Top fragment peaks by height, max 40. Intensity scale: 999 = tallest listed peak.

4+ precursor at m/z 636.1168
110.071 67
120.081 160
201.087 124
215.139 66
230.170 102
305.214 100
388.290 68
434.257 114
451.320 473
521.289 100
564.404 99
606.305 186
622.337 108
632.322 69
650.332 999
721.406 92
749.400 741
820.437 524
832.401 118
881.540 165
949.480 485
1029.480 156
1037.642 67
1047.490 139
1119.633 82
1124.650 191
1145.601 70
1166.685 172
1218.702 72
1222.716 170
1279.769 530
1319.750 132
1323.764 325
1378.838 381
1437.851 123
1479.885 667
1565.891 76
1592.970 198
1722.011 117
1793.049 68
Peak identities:
451.320,y1
881.540,y5
1037.642,y6
1166.685,y7
1279.769,y8
1378.838,y9
1479.885,y10
1592.970,y11
1722.011,y12
1793.049,y13
434.257,b1
521.289,b2
650.332,b3
749.400,b4
820.437,b5
949.480,b6
632.322,b3-H2O
1145.601,b8-H2O
622.337,a3
721.406,a4
201.087,internal AE
215.139,internal LT
120.081,immonium F
305.214,cleaved tag
Ranking: {"[+304.2071]-ESEVAELTVLERPSFVK[+304.2071]": "confident"}
Modifications: a TMTpro tag on the N-terminus and a TMTpro tag on K17 | Mass error: +1.3 ppm | Matched intensity: 76% | Bond coverage: 13 of 16 | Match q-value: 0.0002 | Order not shown by the fragments: P13-V16

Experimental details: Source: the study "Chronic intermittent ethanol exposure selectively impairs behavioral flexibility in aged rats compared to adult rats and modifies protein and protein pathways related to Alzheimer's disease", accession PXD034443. This one is from Rattus norvegicus. The sample: material: hippocampus; time: young adult (8 weeks old at start); tmt mix: ethanol gavage and water gavage rats; fraction: 22. The proteins were cleaved with trypsin. The experiment used Q Exactive HF as its mass spectrometer.